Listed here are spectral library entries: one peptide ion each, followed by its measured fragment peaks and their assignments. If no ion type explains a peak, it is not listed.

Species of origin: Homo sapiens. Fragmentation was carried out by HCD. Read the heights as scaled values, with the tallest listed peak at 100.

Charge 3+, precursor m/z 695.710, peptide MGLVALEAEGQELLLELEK
Ion at 1228.591, int. 21 [b12]
Ion at 1171.659, int. 31 [y10]
Ion at 986.578, int. 50 [y8]
Ion at 857.534, int. 65 [y7]
Ion at 744.450, int. 92 [y6]
Ion at 714.385, int. 23 [b7]
Ion at 631.365, int. 100 [y5]
Ion at 585.344, int. 24 [b6]
Ion at 518.281, int. 56 [y4]
Ion at 500.272, int. 16 [y4-H2O]
Ion at 485.263, int. 12 [internal LELE]
Ion at 472.258, int. 25 [b5]
Ion at 469.303, int. 11 [internal ELLL]
Ion at 444.264, int. 11 [a5]
Ion at 401.221, int. 16 [b4]
Ion at 389.240, int. 35 [y3]
Ion at 373.229, int. 14 [a4]
Ion at 356.218, int. 26 [internal ELL]
Ion at 341.219, int. 15 [internal GLVA]
Ion at 315.130, int. 17 [internal EGQ]
Ion at 314.171, int. 15 [internal ALE]
Ion at 302.153, int. 57 [b3]
Ion at 276.155, int. 22 [y2]
Ion at 270.181, int. 11 [internal GLV]
Ion at 258.145, int. 17 [y2-H2O]
Ion at 243.133, int. 33 [internal LE]
Ion at 227.175, int. 23 [internal LL]
Ion at 215.139, int. 14 [internal LE-CO]
Ion at 201.087, int. 22 [internal EA]
Ion at 199.180, int. 31 [internal LL-CO]
Ion at 189.069, int. 22 [b2]
Ion at 186.087, int. 25 [internal GQ]
Ion at 185.128, int. 11 [internal AL]
Ion at 147.113, int. 23 [y1]
Ion at 130.086, int. 11 [y1-NH3]
Ion at 129.102, int. 25 [y1-H2O]
Est. probability: 99%

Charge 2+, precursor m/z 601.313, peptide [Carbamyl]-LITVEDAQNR
Ion at 1045.526, int. 22 [y9]
Ion at 932.443, int. 100 [y8]
Ion at 914.432, int. 6 [y8-H2O]
Ion at 831.395, int. 47 [y7]
Ion at 732.327, int. 85 [y6]
Ion at 714.315, int. 8 [y6-H2O]
Ion at 603.285, int. 36 [y5]
Ion at 488.257, int. 58 [y4]
Ion at 417.220, int. 7 [y3]
Ion at 371.229, int. 8 [b3]
Ion at 353.218, int. 48 [b3-H2O]
Ion at 272.135, int. 6 [y2-NH3]
Ion at 270.181, int. 27 [b2]
Ion at 242.186, int. 6 [a2]
Ion at 201.123, int. 10 [internal TV]
Ion at 175.119, int. 17 [y1]
Ion at 173.129, int. 22 [internal TV-CO]
Ion at 158.092, int. 7 [y1-NH3]
Ion at 157.097, int. 42 [b1]
Ion at 129.102, int. 43 [a1]
Est. probability: 99%

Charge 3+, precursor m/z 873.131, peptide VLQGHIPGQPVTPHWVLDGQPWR
Ion at 1687.875, int. 8 [y14]
Ion at 1491.751, int. 11 [y12]
Ion at 1390.700, int. 36 [y11]
Ion at 1293.650, int. 7 [y10]
Ion at 1227.683, int. 8 [b12]
Ion at 1156.586, int. 33 [y9]
Ion at 1042.046, int. 14 [y18++]
Ion at 985.505, int. 100 [y17++]
Ion at 976.997, int. 9 [y17-NH3++]
Ion at 970.509, int. 30 [y8]
Ion at 930.515, int. 30 [b9]
Ion at 871.441, int. 23 [y7]
Ion at 867.454, int. 8 [parent-NH3+++]
Ion at 844.437, int. 30 [y14++]
Ion at 802.414, int. 8 [y21+++]
Ion at 758.356, int. 14 [y6]
Ion at 731.398, int. 12 [b14++]
Ion at 695.853, int. 29 [y11++]
Ion at 648.383, int. 86 [b6]
Ion at 647.326, int. 13 [y10++]
Ion at 643.330, int. 52 [y5]
Ion at 620.386, int. 24 [a6]
Ion at 580.309, int. 9 [internal PGQPVT]
Ion at 535.298, int. 56 [b5]
Ion at 507.304, int. 27 [a5]
Ion at 458.250, int. 16 [y3]
Ion at 441.223, int. 7 [y3-NH3]
Ion at 436.229, int. 10 [internal LQGH]
Ion at 323.146, int. 8 [internal QGH]
Ion at 308.171, int. 10 [internal GHI]
Ion at 298.175, int. 9 [internal PVT]
Ion at 283.140, int. 19 [internal PGQ]
Ion at 251.150, int. 8 [internal HI]
Ion at 235.119, int. 20 [internal PH]
Ion at 207.124, int. 8 [internal PH-CO]
Ion at 195.087, int. 8 [internal GH]
Ion at 185.165, int. 9 [a2]
Ion at 110.072, int. 8 [imm(H)]
Est. probability: 99%

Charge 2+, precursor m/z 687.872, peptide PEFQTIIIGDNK
Ion at 1277.684, int. 18 [y11]
Ion at 1148.641, int. 51 [y10]
Ion at 1001.567, int. 20 [y9]
Ion at 984.548, int. 12 [y9-NH3]
Ion at 873.511, int. 56 [y8]
Ion at 829.453, int. 13 [b7]
Ion at 772.463, int. 27 [y7]
Ion at 716.363, int. 14 [b6]
Ion at 698.351, int. 19 [b6-H2O]
Ion at 659.378, int. 51 [y6]
Ion at 603.276, int. 13 [b5]
Ion at 586.256, int. 13 [b5-NH3]
Ion at 585.269, int. 18 [b5-H2O]
Ion at 546.293, int. 47 [y5]
Ion at 502.234, int. 25 [b4]
Ion at 433.208, int. 53 [y4]
Ion at 374.176, int. 30 [b3]
Ion at 261.158, int. 36 [y2]
Ion at 227.105, int. 100 [b2]
Ion at 199.110, int. 67 [a2]
Ion at 147.114, int. 18 [y1]
Ion at 129.103, int. 38 [y1-H2O]
Ion at 120.082, int. 26 [imm(F)]
Est. probability: 99%